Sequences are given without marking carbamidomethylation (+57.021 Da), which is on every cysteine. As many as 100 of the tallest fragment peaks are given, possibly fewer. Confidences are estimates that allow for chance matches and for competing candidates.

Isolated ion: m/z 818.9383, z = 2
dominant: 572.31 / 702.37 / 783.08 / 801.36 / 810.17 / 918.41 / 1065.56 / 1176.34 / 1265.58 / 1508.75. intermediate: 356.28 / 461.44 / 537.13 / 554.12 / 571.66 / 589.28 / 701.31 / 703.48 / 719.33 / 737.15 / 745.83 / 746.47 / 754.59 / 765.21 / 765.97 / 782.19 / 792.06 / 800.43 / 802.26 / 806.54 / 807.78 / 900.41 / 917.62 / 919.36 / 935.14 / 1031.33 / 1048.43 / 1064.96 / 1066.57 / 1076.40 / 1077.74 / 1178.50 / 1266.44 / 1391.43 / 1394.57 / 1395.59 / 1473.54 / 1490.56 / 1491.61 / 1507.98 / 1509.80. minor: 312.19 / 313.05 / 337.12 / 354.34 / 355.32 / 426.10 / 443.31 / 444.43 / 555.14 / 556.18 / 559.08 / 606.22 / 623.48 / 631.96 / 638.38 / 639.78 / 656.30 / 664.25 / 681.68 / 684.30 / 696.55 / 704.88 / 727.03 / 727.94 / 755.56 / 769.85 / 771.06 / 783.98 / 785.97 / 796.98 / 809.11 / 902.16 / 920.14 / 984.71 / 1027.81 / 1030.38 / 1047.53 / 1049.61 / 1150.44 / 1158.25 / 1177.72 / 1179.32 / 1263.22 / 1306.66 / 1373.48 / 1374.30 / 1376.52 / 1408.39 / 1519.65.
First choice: KNESIFSEIQSQVK
P(correct): 99%
Modifications: none
Molecular formula: C71H117N19O25
Calculated monoisotopic mass: 1635.8468 Da
Source protein: Mitochondrial outer membrane protein porin 2 (VDAC2, Q6L5I5)
Location: 53-66
Organism: Oryza sativa
Measured neutral mass: 1635.862 Da
Residues whose order the peaks leave open: S7-E8, S11-Q12
Assignments: y4 461.44, y5 589.28, y6 702.37, y8 918.41, y9 1065.56, y10 1178.50, y11 1265.58, y12 1394.57, y13 1508.75, b5 572.31, b6 719.33, b8 935.14, b9 1048.43, b10 1176.34, b12 1391.43, b13 1490.56, y6-H2O 684.30, y8-H2O 900.41, y9-H2O 1047.53, b5-H2O 554.12, b6-H2O 701.31, b9-H2O 1030.38, b9-NH3 1031.33, precursor-H2O²⁺ 810.17, y6+i 703.48, y8+i 919.36, b9+i 1049.61, y9+i 1066.57, y10+i 1179.32, y11+i 1266.44, y12+i 1395.59, y13+i 1509.80

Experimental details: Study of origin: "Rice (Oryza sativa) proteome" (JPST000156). Source species: Oryza sativa. For digestion, trypsin was used. The instrument in this experiment was LTQ Orbitrap. Expect fragment mass errors of up to 0.5 m/z.